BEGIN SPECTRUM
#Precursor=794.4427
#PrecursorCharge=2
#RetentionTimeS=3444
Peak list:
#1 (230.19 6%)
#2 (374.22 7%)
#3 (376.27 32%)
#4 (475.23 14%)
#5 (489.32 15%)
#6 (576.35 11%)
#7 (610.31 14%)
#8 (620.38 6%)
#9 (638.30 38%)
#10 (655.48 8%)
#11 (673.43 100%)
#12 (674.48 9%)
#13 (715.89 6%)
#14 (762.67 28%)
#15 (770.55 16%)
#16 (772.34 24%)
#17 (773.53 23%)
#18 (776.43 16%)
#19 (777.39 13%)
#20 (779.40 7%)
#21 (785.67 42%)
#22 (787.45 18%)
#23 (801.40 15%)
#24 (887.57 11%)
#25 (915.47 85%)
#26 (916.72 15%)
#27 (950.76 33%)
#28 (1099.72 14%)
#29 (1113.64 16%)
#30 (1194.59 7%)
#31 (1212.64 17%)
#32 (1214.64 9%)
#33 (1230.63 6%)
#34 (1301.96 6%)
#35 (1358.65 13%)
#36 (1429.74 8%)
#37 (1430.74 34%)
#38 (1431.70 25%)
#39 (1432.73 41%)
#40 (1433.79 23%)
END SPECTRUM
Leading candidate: [+229.1629]-GSTYYNPSLK[+229.1629] (confident)
Formula: C67[13C]8H116N14[15N]2O21
Monoisotopic mass: 1586.8710 Da
Intensity explained: 62%
Cleavages seen: 8 of 9
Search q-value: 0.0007
Measured neutral mass: 1586.871 Da
Cleavage: one end was not made by the enzyme
Residues the ladder does not order: G1-S2
Identified fragments: 374.22 -> b(2), 376.27 -> y(1), 475.23 -> b(3), 489.32 -> y(2), 576.35 -> y(3), 610.31 -> a(4), 620.38 -> b(4)-H2O, 638.30 -> b(4), 655.48 -> y(4)-H2O, 673.43 -> y(4), 674.48 -> y(4)+i, 770.55 -> y(5)-NH3, 785.67 -> parent-H2O(2+), 787.45 -> y(5), 801.40 -> b(5), 915.47 -> b(6), 950.76 -> y(6), 1113.64 -> y(7), 1194.59 -> b(9)-H2O, 1212.64 -> b(9), 1214.64 -> y(8)

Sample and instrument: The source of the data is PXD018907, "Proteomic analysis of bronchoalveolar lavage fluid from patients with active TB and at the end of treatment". The biological material was derived from Homo sapiens. Sample details: material: bronchoalveolar lavage fluid supernatant; mixed groups: active TB pretreatment and end of treatment in one TMT set; extract: albumin and IgG depleted, C18 StageTip fractionated peptides; fraction: fraction 6. Enzyme used for proteolysis: trypsin. MS instrument: Orbitrap Fusion Lumos | fragmentation: CID. Expect fragment mass errors of up to 0.5 m/z.